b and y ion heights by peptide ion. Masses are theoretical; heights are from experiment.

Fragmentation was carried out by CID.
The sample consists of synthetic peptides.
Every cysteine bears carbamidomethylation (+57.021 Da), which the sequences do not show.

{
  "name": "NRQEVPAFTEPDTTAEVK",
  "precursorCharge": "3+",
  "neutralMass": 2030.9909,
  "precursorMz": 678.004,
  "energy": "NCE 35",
  "peak_list": [[246.18, 20, "y2"], [362.69, 10, "b6^2"], [375.22, 10, "y3"], [399.21, 10, "b3"], [430.72, 280, "y8^2"], [446.26, 10, "y4"], [471.74, 120, "b8^2"], [495.24, 20, "y9^2"], [522.27, 150, "b9^2"], [528.25, 60, "b4"], [545.77, 40, "y10^2"], [547.31, 40, "y5"], [586.79, 749, "b10^2"], [619.30, 40, "y11^2"], [627.32, 330, "b5"], [648.36, 30, "y6"], [703.35, 170, "y13^2"], [743.35, 10, "b13^2"], [763.38, 20, "y7"], [793.88, 10, "b14^2"], [795.41, 70, "b7"], [829.39, 20, "b15^2"], [860.44, 999, "y8"], [893.92, 50, "b16^2"], [942.48, 70, "b8"], [943.45, 130, "b17^2"], [989.48, 70, "y9"], [1043.53, 20, "b9"], [1090.53, 50, "y10"], [1172.57, 100, "b10"]]
}

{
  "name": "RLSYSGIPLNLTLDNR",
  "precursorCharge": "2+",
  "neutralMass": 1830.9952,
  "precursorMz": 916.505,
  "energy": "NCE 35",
  "peak_list": [[289.16, 240, "y2"], [404.19, 10, "y3"], [520.29, 10, "b4"], [607.32, 90, "b5"], [607.85, 20, "b11^2"], [618.32, 20, "y5"], [656.86, 20, "y12^2"], [664.34, 40, "b6"], [714.91, 20, "b13^2"], [731.40, 30, "y6"], [777.43, 230, "b7"], [781.91, 20, "y14^2"], [829.45, 20, "b15^2"], [838.45, 10, "y15^2"], [845.45, 40, "y7"], [874.48, 40, "b8"], [987.56, 50, "b9"], [1055.58, 200, "y9"], [1101.61, 60, "b10"], [1168.67, 20, "y10"], [1214.69, 60, "b11"], [1225.69, 40, "y11"], [1312.72, 40, "y12"], [1315.74, 30, "b12"], [1428.82, 50, "b13"], [1475.79, 20, "y13"], [1543.85, 999, "b14"], [1562.82, 30, "y14"], [1657.89, 60, "b15"], [1675.90, 60, "y15"]]
}

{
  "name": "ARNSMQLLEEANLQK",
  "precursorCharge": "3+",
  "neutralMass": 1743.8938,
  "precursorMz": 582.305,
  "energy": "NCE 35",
  "peak_list": [[275.17, 60, "y2"], [342.19, 20, "b3"], [344.66, 30, "b6^2"], [351.69, 10, "y6^2"], [388.26, 110, "y3"], [401.21, 290, "b7^2"], [416.21, 70, "y7^2"], [429.22, 10, "b4"], [457.75, 649, "b8^2"], [472.76, 120, "y8^2"], [502.30, 340, "y4"], [522.27, 549, "b9^2"], [529.30, 50, "y9^2"], [560.26, 60, "b5"], [573.34, 370, "y5"], [586.79, 60, "b10^2"], [593.33, 30, "y10^2"], [622.31, 440, "b11^2"], [679.33, 200, "b12^2"], [688.32, 110, "b6"], [702.38, 340, "y6"], [735.87, 320, "b13^2"], [759.39, 10, "y13^2"], [799.90, 999, "b14^2"], [801.40, 529, "b7"], [831.42, 609, "y7"], [914.49, 130, "b8"], [944.50, 90, "y8"], [1043.53, 20, "b9"], [1057.59, 20, "y9"]]
}

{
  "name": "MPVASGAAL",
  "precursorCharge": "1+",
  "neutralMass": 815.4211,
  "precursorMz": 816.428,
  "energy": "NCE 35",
  "peak_list": [[328.17, 70, "b3"], [399.21, 90, "b4"], [418.23, 110, "y5"], [486.24, 100, "b5"], [489.27, 130, "y6"], [543.26, 160, "b6"], [588.34, 30, "y7"], [614.30, 400, "b7"], [685.33, 999, "b8"]]
}

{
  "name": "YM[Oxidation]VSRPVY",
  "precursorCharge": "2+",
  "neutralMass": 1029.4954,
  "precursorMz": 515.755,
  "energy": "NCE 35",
  "peak_list": [[182.08, 30, "y1"], [311.11, 380, "b2"], [375.68, 30, "b6^2"], [378.20, 120, "y3"], [410.17, 190, "b3"], [425.22, 599, "b7^2"], [434.22, 80, "y7^2"], [497.21, 340, "b4"], [534.30, 60, "y4"], [621.34, 410, "y5"], [653.31, 180, "b5"], [720.40, 999, "y6"], [849.43, 110, "b7"], [867.44, 30, "y7"]]
}

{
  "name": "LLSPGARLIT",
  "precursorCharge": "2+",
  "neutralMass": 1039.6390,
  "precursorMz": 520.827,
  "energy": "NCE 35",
  "peak_list": [[227.18, 330, "b2"], [233.15, 20, "y2"], [314.21, 400, "b3"], [315.70, 30, "y6^2"], [348.21, 60, "b7^2"], [364.23, 440, "y7^2"], [404.76, 50, "b8^2"], [407.74, 999, "y8^2"], [461.30, 809, "b9^2"], [464.28, 20, "y9^2"], [502.33, 60, "y4"], [539.32, 10, "b6"], [573.37, 30, "y5"], [630.39, 60, "y6"], [695.42, 80, "b7"], [727.45, 819, "y7"], [808.50, 80, "b8"], [814.48, 839, "y8"], [921.59, 100, "b9"]]
}

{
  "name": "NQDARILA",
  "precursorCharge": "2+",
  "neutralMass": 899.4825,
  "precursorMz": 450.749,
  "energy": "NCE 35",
  "peak_list": [[203.14, 86, "y2"], [236.67, 32, "y4^2"], [243.11, 333, "b2"], [293.14, 11, "b5^2"], [316.22, 54, "y3"], [329.70, 11, "y6^2"], [349.68, 548, "b6^2"], [358.14, 97, "b3"], [393.73, 226, "y7^2"], [406.22, 999, "b7^2"], [429.17, 204, "b4"], [472.32, 64, "y4"], [543.36, 140, "y5"], [585.27, 86, "b5"], [658.39, 838, "y6"], [698.36, 290, "b6"], [786.45, 21, "y7"], [811.44, 32, "b7"]]
}

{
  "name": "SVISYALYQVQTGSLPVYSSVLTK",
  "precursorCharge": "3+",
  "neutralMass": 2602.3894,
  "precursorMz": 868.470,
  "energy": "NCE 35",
  "peak_list": [[300.19, 10, "b3"], [387.22, 30, "b4"], [399.22, 10, "y7^2"], [448.76, 20, "y8^2"], [460.31, 20, "y4"], [497.28, 200, "y9^2"], [553.83, 20, "y10^2"], [597.34, 20, "y11^2"], [621.32, 50, "b6"], [625.85, 10, "y12^2"], [634.38, 50, "y6"], [676.38, 60, "y13^2"], [734.41, 999, "b7"], [740.41, 160, "y14^2"], [789.94, 10, "y15^2"], [797.44, 170, "y7"], [896.51, 10, "y8"], [897.47, 60, "b8"], [935.50, 170, "y17^2"], [992.04, 120, "y18^2"], [993.56, 400, "y9"], [1025.53, 40, "b9"], [1027.56, 280, "y19^2"], [1106.65, 20, "y10"], [1109.09, 70, "y20^2"], [1124.60, 60, "b10"], [1152.61, 340, "y21^2"], [1209.15, 270, "y22^2"], [1250.70, 30, "y12"], [1252.66, 70, "b11"], [1351.75, 20, "y13"], [1353.70, 10, "b12"], [1479.81, 30, "y14"], [1497.76, 20, "b14"], [1610.84, 30, "b15"]]
}

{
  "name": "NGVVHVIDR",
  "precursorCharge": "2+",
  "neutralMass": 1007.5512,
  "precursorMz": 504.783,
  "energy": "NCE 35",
  "peak_list": [[172.07, 65, "b2"], [175.12, 217, "y1"], [251.65, 22, "y4^2"], [254.14, 87, "b5^2"], [271.14, 695, "b3"], [290.15, 87, "y2"], [303.67, 87, "b6^2"], [320.18, 195, "y5^2"], [370.21, 608, "b4"], [403.23, 369, "y3"], [417.73, 87, "b8^2"], [419.25, 239, "y7^2"], [447.76, 261, "y8^2"], [606.34, 239, "b6"], [639.36, 803, "y5"], [719.42, 65, "b7"], [738.43, 999, "y6"], [834.45, 152, "b8"], [837.49, 65, "y7"]]
}